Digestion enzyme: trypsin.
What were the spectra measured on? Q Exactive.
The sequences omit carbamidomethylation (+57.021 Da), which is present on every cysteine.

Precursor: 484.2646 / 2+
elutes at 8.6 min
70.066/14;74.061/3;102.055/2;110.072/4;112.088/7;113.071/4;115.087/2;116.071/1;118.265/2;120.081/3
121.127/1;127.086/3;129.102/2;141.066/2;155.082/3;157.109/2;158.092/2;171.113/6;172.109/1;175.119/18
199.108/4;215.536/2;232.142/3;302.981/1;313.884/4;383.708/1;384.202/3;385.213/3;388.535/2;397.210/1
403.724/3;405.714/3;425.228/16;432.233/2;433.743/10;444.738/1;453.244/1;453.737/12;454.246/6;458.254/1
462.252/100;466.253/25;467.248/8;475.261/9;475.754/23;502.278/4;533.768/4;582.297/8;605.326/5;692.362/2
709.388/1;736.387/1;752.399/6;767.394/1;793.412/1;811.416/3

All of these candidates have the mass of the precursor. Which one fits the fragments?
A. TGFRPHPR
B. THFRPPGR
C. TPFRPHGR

C, TPFRPHGR.

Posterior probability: 0.99
Fragment annotation: 70.066 Imm-P; 74.061 a1; 110.072 Imm-H; 112.088 Imm-R-NH3; 120.081 Imm-F; 157.109 y1-H2O; 158.092 y1-NH3; 171.113 a2; 175.119 y1; 199.108 b2; 232.142 y2; 385.213 y6^2+; 397.210 b7^2+; 425.228 y7-NH3^2+; 433.743 y7^2+; 466.253 y4; 475.261 p-H2O^2+; 475.754 p-NH3^2+; 502.278 b4; 605.326 y5-NH3; 692.362 PFRPHG internal; 736.387 b6; 752.399 y6-NH3; 793.412 b7